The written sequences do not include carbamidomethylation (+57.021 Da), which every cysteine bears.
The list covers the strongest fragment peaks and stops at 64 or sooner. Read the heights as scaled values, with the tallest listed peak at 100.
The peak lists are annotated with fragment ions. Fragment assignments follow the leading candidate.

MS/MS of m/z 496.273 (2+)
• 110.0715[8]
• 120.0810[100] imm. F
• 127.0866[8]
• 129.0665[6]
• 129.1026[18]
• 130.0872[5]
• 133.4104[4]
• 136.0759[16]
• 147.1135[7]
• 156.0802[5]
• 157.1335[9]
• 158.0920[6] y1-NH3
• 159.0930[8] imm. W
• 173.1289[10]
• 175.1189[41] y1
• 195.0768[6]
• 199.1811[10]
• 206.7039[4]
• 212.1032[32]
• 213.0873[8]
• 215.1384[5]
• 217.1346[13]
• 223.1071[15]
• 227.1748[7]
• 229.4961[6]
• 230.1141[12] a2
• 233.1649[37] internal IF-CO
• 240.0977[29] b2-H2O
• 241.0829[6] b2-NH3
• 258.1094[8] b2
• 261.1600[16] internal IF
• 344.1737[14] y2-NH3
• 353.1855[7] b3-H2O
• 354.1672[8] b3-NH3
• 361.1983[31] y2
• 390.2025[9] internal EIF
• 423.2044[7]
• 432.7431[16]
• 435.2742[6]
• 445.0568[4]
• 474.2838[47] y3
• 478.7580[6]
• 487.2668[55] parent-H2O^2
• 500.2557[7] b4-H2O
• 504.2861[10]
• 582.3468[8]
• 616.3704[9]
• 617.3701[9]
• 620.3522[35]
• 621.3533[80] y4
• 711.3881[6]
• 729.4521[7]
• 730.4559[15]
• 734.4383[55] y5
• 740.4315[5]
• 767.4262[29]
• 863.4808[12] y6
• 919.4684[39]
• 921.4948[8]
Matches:
1. QEIFLWR | almost certain, 99%
Elemental formula: C48H70N12O11
Matched intensity: 58%
Backbone bonds with an ion: 6 of 6
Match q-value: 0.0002
Measured neutral mass: 990.531 Da

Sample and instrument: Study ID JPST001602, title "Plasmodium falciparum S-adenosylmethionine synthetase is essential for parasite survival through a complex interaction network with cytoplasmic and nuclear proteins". Recorded for this sample: organism: Plasmodium falciparum; strain: NF54; extract: streptavidin pull-down of biotinylated proteins; method: nanoLC-MS/MS Orbitrap Exploris 480 DDA positive mode. The protein sample was treated with trypsin for digestion. Precursor fragmentation: HCD.